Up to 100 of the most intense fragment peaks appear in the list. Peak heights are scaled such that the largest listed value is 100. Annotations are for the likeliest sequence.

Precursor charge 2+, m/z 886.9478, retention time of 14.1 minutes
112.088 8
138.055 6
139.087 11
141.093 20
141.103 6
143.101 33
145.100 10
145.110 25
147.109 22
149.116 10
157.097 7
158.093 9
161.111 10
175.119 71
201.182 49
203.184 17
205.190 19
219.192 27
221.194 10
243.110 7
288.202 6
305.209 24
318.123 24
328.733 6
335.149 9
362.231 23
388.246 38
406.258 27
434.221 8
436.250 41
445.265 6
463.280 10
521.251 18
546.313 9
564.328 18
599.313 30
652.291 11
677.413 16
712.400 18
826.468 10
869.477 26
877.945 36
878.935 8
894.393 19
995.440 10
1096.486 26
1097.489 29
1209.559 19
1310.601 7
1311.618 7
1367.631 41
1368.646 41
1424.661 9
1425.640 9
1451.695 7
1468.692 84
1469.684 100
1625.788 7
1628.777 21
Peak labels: {"175.119": "y1+ +R", "335.149": "y2+ +C(+57.02)", "434.221": "y3+ +V", "521.251": "y4+ +S", "652.291": "y5+ +M", "894.393": "y7+ +NQ", "995.440": "y8+ +T", "1096.486": "y9+ +T", "1209.559": "y10+ +L", "1367.631": "y12+ +GT", "406.258": "b1+ +(+304.21)-T", "463.280": "b2+ +G", "564.328": "b3+ +T", "677.413": "b4+ +L", "158.093": "y1-NH3+", "318.123": "y2-NH3+", "445.265": "b2-H2O+", "546.313": "b3-H2O+", "877.945": "parent-H2O++", "112.088": "immonium R-NH3", "1097.489": "y9+ M+1", "1368.646": "y12+ M+1"}
Potential peptides:
1) (+304.21)-TGTLTTNQMSVC(+57.02)R (prob. 99%)
Elemental formula: C64[13C]7H125N22[15N]O25S2
Monoisotopic mass: 1771.8864 Da
Explained intensity: 38%
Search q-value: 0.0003

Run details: Peptides were produced with trypsin as the protease. Mass spectrometer used: Q Exactive.